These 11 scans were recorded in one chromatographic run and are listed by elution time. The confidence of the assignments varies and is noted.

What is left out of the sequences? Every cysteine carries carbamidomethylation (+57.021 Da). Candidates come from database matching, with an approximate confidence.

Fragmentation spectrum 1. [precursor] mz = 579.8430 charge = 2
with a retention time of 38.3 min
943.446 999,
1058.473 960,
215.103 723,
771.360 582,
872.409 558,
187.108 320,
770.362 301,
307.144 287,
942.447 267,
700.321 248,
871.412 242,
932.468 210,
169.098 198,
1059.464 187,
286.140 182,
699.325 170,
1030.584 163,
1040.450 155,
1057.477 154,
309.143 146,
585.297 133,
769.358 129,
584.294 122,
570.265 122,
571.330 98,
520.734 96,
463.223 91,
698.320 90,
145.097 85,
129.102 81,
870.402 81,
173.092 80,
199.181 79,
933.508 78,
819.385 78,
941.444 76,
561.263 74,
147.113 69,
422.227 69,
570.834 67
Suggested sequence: KPDGTVLLSTK
Confidence in the match: fairly confident
Competing matches: -
Mods: none | Formula: C51H91N13O17 | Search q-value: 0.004 | Observed mass: 1157.671 Da
Peak identities:
y1-H2O	129.10
y1	147.11
prec-H2O^2	570.83
prec-NH3^2	571.33
y9	933.51
y10	1030.58
Probable second peptide in the scan: VDATADYICK (2+), giving b2 215.10, b3 286.14, y2 307.14, y5 698.32, y6 769.36, y7 870.40, y8 941.44

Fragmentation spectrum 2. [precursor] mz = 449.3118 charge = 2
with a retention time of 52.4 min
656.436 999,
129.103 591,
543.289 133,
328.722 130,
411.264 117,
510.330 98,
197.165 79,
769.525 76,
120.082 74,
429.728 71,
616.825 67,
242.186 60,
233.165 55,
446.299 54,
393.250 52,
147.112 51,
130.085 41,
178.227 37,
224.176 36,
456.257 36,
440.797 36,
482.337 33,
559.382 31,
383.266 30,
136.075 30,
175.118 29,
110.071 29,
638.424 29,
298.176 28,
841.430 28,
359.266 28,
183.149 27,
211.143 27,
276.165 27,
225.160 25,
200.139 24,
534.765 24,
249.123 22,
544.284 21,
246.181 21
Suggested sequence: KIPLSLVK
Confidence in the match: confident
Competing matches: -
Mods: none | Formula: C43H80N10O10 | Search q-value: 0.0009 | Observed mass: 896.609 Da
Peak identities:
y1-H2O	129.10
y1-NH3	130.09
y1	147.11
internal IP-CO	183.15
internal IP	211.14
b2-H2O	224.18
b2-NH3	225.16
b2	242.19
y2	246.18
internal PLS	298.18
y6^2	328.72
y3	359.27
prec-NH3^2	440.80
y4	446.30
internal PLSLV	510.33
y5	559.38
y6-H2O	638.42
y6	656.44
y7	769.53

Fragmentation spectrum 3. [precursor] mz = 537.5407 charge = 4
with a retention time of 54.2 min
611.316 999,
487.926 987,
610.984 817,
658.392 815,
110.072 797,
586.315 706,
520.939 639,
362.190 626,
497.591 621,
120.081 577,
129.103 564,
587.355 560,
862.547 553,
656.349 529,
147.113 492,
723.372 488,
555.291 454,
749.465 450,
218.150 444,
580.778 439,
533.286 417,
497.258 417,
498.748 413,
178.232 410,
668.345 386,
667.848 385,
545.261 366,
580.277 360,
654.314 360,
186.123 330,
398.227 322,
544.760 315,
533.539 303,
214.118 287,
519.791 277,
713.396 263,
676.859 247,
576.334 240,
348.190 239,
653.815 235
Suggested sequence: RINMAHLCIVGSHAVNGVAK
Confidence in the match: confident
Competing matches: -
Mods: only the fixed ones | Formula: C91H155N31O25S2 | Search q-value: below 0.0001 | Observed mass: 2146.134 Da
Peak identities:
H immonium	110.07
y1-H2O	129.10
y1	147.11
internal VN-CO	186.12
internal VN	214.12
y2	218.15
b6^2	362.19
y8^2	398.23
b13^3	497.26
b13^3 M+1	497.59
b8^2	498.75
y11^2	519.79
b14^3	520.94
prec-NH3^4	533.29
prec-NH3^4 M+1	533.54
b9^2	555.29
y12^2	576.33
b5	586.32
y6	587.36
b17^3	610.98
b17^3 M+1	611.32
y13^2	656.35
y7	658.39
b12-H2O^2	667.85
b12-NH3^2	668.35
b12^2	676.86
b6	723.37

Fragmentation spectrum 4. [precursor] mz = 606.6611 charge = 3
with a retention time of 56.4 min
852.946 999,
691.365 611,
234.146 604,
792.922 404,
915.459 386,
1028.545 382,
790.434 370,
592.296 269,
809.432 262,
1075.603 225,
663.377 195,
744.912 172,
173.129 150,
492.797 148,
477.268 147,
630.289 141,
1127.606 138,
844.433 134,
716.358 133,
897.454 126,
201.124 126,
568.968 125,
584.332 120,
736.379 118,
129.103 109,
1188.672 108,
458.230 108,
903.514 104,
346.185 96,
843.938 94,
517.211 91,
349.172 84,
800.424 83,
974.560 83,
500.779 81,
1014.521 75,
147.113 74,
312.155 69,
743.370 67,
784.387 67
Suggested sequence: ISEYHLTALVVDKDSK
Confidence in the match: confident
Competing matches: -
Mods: none | Formula: C81H132N20O27 | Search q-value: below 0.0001 | Observed mass: 1816.961 Da
Peak identities:
y1-H2O	129.10
y1	147.11
a2	173.13
b2	201.12
y2	234.15
b3-H2O	312.16
y6^2	346.19
y3	349.17
b8^2	458.23
y4	477.27
y15^3	568.97
y5	592.30
b5	630.29
y12^2	663.38
y6	691.37
b6	743.37
y13^2	744.91
y7	790.43
b14^2	792.92
y14-H2O^2	800.42
y14^2	809.43
y15-H2O^2	843.94
b7	844.43
y15^2	852.95
b8-H2O	897.45
y8	903.51
b8	915.46
y9	974.56
b9	1028.55
y10	1075.60
b10	1127.61
y11	1188.67

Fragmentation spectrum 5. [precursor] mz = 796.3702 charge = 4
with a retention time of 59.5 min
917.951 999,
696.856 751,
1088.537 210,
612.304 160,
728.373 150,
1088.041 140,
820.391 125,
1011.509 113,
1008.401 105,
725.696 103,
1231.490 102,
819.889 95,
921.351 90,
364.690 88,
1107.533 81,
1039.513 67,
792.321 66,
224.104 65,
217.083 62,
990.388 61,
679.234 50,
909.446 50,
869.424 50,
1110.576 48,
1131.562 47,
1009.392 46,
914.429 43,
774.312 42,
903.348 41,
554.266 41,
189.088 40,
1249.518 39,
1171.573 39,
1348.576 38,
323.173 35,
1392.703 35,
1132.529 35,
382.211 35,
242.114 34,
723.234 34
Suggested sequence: SEGSSCALESPGSVPVGICHGSLGEPQGNQGK
Confidence in the match: fairly confident
Competing matches: -
Mods: only the fixed ones | Formula: C129H208N40O50S2 | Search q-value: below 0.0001 | Observed mass: 3181.452 Da
Peak identities:
a2	189.09
b2	217.08
internal SPG-H2O	224.10
internal SPG	242.11
y7^2	364.69
y18^3	612.30
b7	679.23
y22^3	725.70
y7	728.37
b8-H2O	774.31
b8	792.32
y16^2	819.89
y16^2 M+1	820.39
y17^2	869.42
b9-H2O	903.35
y18-NH3^2	909.45
y9	914.43
y18^2	917.95
b10-H2O	990.39
b10	1008.40
y21^2	1039.51
y22^2	1088.04
y22^2 M+1	1088.54
y23^2	1131.56
y12	1171.57
b13-H2O	1231.49
b14	1348.58

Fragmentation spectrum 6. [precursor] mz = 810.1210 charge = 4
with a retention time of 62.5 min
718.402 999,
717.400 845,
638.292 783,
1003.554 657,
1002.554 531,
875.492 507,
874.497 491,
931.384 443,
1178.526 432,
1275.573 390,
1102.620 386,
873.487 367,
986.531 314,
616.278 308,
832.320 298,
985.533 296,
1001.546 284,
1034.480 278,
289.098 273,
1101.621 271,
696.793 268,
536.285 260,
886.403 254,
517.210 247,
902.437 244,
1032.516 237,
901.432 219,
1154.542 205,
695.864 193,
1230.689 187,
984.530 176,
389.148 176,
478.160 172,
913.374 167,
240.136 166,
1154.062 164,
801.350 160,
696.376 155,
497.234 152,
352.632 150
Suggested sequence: CSETPEQVPAAPQAPGVENPPEADCMIGTGK
Confidence in the match: tentative
Competing matches: -
Observed mass: 3236.455 Da
Peak identities:
internal PAA	240.14
b4	478.16
internal PGVEN	497.23
internal PAAPQA	536.29
y12^2	638.29
b7	832.32
y17^2	886.40
b8-H2O	913.37
b8	931.38
y20^2	1034.48
y23^2	1154.06
y11	1178.53
y12	1275.57
Probable second peptide in the scan: DLCQVQGVPLQTMK (2+), giving b3 389.15, b4 517.21, b5 616.28, y6 717.40, y8 873.49, y9 1001.55

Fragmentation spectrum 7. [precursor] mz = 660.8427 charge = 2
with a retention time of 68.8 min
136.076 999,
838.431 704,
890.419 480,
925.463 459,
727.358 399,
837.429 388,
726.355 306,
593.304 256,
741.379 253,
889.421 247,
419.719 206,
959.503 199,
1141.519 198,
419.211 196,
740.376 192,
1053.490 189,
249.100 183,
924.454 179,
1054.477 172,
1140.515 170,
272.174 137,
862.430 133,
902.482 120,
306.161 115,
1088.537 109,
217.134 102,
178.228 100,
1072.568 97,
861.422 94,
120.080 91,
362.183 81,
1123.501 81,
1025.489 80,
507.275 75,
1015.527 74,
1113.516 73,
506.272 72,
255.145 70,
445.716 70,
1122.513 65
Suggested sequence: (pyro)-QHLGPTGIIDMR
Confidence in the match: fairly confident
Competing matches: -
Mods: cyclisation to pyroglutamate on the N-terminus | Formula: C57H93N17O17S | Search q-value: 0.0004 | Observed mass: 1319.671 Da
Peak identities:
b2	249.10
y2	306.16
b3	362.18
y8	902.48
y9	959.50
b10	1015.53
Probable second peptide in the scan: RPQDTQYYSPFSSFPR (3+), giving y2 272.17, y4 506.27, y5 593.30, b6 726.36, y6 740.38, y7 837.43, b7 889.42

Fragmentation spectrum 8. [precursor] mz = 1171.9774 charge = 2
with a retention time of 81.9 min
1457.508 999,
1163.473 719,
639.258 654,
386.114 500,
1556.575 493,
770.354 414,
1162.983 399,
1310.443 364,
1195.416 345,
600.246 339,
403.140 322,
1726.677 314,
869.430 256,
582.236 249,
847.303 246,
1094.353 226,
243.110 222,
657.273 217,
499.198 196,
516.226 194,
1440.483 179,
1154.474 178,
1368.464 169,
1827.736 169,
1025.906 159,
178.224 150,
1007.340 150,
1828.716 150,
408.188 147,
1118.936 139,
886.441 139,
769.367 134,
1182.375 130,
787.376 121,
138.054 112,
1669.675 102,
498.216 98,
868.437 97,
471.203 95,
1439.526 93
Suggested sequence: QNCLTGLVFDTSCHCCNWA
Confidence in the match: confident
Competing matches: -
Mods: only the fixed ones | Formula: C96H143N29O32S4 | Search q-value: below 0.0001 | Observed mass: 2341.940 Da
Peak identities:
b2	243.11
b3-NH3	386.11
b3	403.14
b4-H2O	498.22
b4-NH3	499.20
b4	516.23
b5-NH3	600.25
b6-NH3	657.27
b7-H2O	769.37
b7-NH3	770.35
b7	787.38
y6	847.30
b8-H2O	868.44
b8-NH3	869.43
b8	886.44
y7	1007.34
b17-NH3^2	1025.91
y8	1094.35
b18-NH3^2	1118.94
prec-H2O^2	1162.98
prec-NH3^2	1163.47
y9	1195.42
y10	1310.44
y11-H2O	1439.53
y11-NH3	1440.48
y11	1457.51
y12	1556.58
y13	1669.68
y14	1726.68
y15	1827.74

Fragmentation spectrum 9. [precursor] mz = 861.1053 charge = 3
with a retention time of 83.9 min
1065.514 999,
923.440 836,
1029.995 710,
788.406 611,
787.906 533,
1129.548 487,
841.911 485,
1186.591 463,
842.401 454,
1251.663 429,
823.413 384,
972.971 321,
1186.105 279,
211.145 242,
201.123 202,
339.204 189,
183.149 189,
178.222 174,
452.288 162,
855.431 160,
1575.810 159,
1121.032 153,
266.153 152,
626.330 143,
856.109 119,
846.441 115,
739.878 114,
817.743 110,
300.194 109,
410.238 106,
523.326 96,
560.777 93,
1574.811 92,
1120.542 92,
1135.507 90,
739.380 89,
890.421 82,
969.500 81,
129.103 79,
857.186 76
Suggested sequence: LPLQANVYPMTTMAYIQDAERR
Confidence in the match: fairly confident
Competing matches: -
Mods: none | Formula: C113H181N31O34S2 | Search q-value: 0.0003 | Observed mass: 2580.294 Da
Peak identities:
a2	183.15
b2	211.15
y4^2	266.15
internal PLQ	339.20
internal PLQA	410.24
b4	452.29
b5	523.33
y21^3	823.41
y14^2	841.91
prec-NH3^3	855.43
y15^2	923.44
y16^2	972.97
y17^2	1030.00
y18^2	1065.51
y19-H2O^2	1120.54
y19-NH3^2	1121.03
y19^2	1129.55

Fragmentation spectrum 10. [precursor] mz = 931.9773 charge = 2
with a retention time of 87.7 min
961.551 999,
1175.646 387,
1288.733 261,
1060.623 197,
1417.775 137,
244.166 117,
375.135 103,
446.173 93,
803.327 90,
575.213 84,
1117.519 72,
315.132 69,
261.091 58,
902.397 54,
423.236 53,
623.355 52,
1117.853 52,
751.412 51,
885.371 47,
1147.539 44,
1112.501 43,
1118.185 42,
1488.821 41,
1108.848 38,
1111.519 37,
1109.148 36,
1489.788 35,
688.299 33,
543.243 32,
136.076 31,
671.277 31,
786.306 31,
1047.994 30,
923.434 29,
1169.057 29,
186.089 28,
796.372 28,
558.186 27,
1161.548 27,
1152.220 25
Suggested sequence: MENAELDVPIQSIFTR
Confidence in the match: confident
Competing matches: -
Mods: none | Formula: C81H131N21O27S | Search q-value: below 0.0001 | Observed mass: 1861.940 Da
Peak identities:
internal NA	186.09
b2	261.09
internal ENA	315.13
b3	375.14
y3	423.24
b4	446.17
b5-NH3	558.19
b5	575.21
y5	623.36
b6-NH3	671.28
b6	688.30
y6	751.41
b7-NH3	786.31
b7	803.33
b8-NH3	885.37
b8	902.40
y8	961.55
y9	1060.62
y10	1175.65
y11	1288.73
y12	1417.78
y13	1488.82

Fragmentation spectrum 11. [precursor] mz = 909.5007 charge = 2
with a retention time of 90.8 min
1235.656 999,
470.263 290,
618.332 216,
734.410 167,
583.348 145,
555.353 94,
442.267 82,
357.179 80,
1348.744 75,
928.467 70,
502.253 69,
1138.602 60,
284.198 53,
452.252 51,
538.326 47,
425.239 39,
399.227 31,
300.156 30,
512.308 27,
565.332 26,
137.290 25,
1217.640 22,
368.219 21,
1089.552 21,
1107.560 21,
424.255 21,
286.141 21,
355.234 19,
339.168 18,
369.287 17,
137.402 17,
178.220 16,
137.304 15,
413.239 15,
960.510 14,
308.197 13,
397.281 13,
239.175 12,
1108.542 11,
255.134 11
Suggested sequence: ADIGLLPPLPTLDPEEK
Confidence in the match: fairly confident
Competing matches: -
Mods: none | Formula: C83H136N18O27 | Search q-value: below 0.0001 | Observed mass: 1816.987 Da
Peak identities:
internal IGL	284.20
internal DIG	286.14
b3	300.16
internal LPP	308.20
b4-H2O	339.17
b4	357.18
internal IGLL	397.28
internal DIGL	399.23
a5	442.27
b5-H2O	452.25
b5	470.26
y4	502.25
a6	555.35
b6-H2O	565.33
b6	583.35
y11^2	618.33
y8	928.47
y10	1138.60
y11-H2O	1217.64
y11	1235.66
y12	1348.74

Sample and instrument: Proteolysis: trypsin. Instrument: Orbitrap Fusion Lumos (fragmentation by HCD).